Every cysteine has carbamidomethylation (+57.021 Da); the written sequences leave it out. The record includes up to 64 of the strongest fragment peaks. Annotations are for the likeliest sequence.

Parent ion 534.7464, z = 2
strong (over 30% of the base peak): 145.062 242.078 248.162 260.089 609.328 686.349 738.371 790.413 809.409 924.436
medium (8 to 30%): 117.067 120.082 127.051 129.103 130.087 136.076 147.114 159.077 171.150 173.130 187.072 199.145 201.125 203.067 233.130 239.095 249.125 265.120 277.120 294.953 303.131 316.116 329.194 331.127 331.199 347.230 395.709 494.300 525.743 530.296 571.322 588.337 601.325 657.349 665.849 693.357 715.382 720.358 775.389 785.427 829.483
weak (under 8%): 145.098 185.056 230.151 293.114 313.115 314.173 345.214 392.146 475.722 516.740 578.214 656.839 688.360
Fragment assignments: a2+ at 117.067; imm(F) at 120.082; b2-H2O+ at 127.051; y1-H2O+ at 129.103; y1-NH3+ at 130.087; b2+ at 145.062; y1+ at 147.114; int(DA-CO) at 159.077; int(VT-CO) at 173.130; int(SD-H2O) at 185.056; int(DA) at 187.072; int(VT) at 201.125; int(SD) at 203.067; y2-H2O+ at 230.151; b3-H2O+ at 242.078; y2+ at 248.162; b3+ at 260.089; a4+ at 303.131; b4-H2O+ at 313.115; int(DAQ[Deamidated]) at 316.116; b4+ at 331.127; y3+ at 347.230; int(Q[Deamidated]DF) at 392.146; y4+ at 494.300; p-H2O++ at 525.743; y5+ at 609.328; y6-H2O+ at 720.358; y6+ at 738.371; y7+ at 809.409; y8+ at 924.436
Match: GSDAQ[Deamidated]DFVTK
Confidence: almost certain, 99%
Close rivals: none
Modifications: deamidation on Q5
Chemical formula: C45H69N11O19
Theoretical neutral mass: 1067.4771 Da
Intensity explained: 64%
Bond coverage: 8 of 9
Taxon: Homo sapiens
Order not fixed by the main ion series: G1-S2

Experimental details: In terms of species, the sample is from Homo sapiens. Digest: trypsin. Frag. method: HCD.